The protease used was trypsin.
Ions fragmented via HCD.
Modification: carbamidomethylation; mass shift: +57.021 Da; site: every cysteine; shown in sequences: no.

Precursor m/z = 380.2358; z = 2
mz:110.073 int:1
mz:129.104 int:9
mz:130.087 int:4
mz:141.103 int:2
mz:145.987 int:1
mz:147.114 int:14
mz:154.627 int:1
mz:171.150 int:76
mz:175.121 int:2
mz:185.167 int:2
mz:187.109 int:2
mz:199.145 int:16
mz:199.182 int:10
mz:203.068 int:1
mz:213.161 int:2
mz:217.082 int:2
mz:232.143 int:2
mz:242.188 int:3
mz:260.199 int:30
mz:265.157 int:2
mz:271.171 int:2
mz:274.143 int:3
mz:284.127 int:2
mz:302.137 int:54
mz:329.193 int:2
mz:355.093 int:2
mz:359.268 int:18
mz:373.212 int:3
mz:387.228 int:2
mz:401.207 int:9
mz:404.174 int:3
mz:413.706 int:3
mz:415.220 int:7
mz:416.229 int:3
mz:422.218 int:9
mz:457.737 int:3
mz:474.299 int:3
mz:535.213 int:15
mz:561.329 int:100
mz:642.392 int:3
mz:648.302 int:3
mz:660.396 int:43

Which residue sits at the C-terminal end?
That is lysine (K).

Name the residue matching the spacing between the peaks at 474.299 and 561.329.
With a residue mass of 87.032, serine (S) matches the gap of 87.030.

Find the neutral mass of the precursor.
758.457 Da, the result of (m/z minus 1.00728) times 2.

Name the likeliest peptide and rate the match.
VVSDVLK
Confidence: near certain

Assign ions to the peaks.
y(1)-H2O = 129.104; y(1)-NH3 = 130.087; y(1) = 147.114; a(2) = 171.150; internal VL-CO = 185.167; internal VS = 187.109; b(2) = 199.145; internal SD = 203.068; internal VL = 213.161; y(2)-H2O = 242.188; y(2) = 260.199; internal VSD-H2O = 284.127; internal VSD = 302.137; y(3) = 359.268; a(4) = 373.212; b(4) = 401.207; internal SDVL = 415.220; y(4) = 474.299; y(5) = 561.329; y(6)-H2O = 642.392; y(6) = 660.396

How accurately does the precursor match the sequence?
m/z calculated: 380.2342. Resulting error: +4.3 ppm.

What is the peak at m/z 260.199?
What appears at m/z 260.199 is y(2), namely the last 2 residues (LK), charge 1+.